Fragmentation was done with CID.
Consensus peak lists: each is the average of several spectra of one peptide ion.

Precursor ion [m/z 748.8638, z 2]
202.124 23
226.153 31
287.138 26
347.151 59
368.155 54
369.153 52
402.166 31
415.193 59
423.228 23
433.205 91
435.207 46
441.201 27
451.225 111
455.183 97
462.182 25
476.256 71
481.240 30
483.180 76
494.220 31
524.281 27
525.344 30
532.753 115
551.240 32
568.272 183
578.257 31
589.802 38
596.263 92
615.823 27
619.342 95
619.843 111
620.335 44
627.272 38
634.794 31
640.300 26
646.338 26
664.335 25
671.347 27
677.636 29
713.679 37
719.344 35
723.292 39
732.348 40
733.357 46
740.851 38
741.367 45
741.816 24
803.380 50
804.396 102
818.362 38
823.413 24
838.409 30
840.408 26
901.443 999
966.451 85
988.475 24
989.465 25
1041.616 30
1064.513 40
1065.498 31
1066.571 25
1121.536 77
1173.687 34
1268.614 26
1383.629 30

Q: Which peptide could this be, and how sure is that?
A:
* IDFGYPAEQMGLR, 99%

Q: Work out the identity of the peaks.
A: 901.443 y8, 568.272 a5, 532.753 y9^2+, 451.225 y8^2+, 804.396 y7, 596.263 b5, 433.205 b4, 1121.536 y10, 483.180 internal DFGY, 476.256 y4, 415.193 b4-H2O, 368.155 internal FGY, 733.357 y6, 1064.513 y9, 578.257 b5-H2O, 634.794 y11^2+, 1383.629 y12, 1268.614 y11